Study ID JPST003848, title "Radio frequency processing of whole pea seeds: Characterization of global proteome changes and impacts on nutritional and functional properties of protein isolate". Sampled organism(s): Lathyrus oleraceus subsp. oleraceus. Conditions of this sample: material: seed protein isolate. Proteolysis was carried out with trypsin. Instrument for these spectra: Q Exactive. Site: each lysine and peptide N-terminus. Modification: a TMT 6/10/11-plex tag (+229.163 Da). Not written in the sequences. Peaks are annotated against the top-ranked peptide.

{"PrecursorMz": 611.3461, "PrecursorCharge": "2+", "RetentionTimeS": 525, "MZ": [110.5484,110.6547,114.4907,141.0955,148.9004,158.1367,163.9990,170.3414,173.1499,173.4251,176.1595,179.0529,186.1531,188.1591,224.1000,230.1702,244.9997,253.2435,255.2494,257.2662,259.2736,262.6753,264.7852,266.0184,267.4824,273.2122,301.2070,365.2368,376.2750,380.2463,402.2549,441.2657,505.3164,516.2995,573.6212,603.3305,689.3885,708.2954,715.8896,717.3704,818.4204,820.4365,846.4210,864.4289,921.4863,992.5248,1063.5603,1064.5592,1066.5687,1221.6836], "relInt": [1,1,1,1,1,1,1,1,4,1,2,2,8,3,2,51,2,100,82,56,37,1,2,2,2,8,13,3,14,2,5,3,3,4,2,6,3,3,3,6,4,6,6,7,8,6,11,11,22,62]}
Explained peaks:
376.2750: y1 +K
505.3164: y2 +E
820.4365: y6
921.4863: y7 +T
301.2070: b1 +A
402.2549: b2 +T
516.2995: b4 +GG
603.3305: b5 +S
717.3704: b6 +N
846.4210: b7 +E
441.2657: b3-H2O
273.2122: a1
818.4204: a7
1221.6836: p
230.1702: cleaved tag
Candidates, best first:
1) ATGGSNEK 0.90
Elemental formula: C45[13C]8H90N12[15N]2O18; Theoretical neutral mass: 1220.6767 Da; Error: +0.8 ppm; Share of listed intensity explained: 34%; Protein match: protein disulfide-isomerase (KIW84_020884, A0A9D4Y8K6); Position in protein: 146-153; Species: Pisum sativum; Observed mass: 1220.678 Da